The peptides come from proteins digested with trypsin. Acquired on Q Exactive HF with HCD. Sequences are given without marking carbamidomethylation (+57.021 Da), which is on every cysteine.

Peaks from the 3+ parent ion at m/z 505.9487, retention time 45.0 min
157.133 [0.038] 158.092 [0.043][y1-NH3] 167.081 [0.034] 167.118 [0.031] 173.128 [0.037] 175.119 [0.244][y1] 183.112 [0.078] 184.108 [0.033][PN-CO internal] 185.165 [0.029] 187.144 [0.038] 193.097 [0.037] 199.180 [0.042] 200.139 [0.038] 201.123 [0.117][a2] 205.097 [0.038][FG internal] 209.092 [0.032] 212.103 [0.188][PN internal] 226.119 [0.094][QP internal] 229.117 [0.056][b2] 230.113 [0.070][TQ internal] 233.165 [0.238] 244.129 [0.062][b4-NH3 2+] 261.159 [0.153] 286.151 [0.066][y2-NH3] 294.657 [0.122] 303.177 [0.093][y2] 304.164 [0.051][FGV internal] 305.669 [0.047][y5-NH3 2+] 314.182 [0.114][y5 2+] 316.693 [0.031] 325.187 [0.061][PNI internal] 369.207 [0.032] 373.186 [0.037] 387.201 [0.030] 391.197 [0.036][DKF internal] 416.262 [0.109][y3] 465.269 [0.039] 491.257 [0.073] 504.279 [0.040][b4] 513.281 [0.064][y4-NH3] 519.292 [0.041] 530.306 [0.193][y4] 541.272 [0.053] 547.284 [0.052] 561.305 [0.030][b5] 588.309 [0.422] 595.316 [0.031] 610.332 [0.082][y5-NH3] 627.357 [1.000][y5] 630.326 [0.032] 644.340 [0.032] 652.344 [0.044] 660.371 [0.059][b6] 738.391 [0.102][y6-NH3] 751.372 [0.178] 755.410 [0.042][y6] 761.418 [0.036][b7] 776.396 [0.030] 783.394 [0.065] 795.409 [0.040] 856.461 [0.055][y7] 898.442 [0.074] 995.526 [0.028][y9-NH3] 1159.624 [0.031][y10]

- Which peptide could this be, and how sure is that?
  IDKFGVTQPNIQR (high)

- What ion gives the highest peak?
  m/z 627.357 is y5: the last 5 residues (PNIQR), charge 1+.

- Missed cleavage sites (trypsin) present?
  Missed cleavage count: 1; located after K3.

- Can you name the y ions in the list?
  y1, y2, y3, y4, y5, y6, y7 and y10.

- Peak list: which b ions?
  b2, b4, b5, b6 and b7.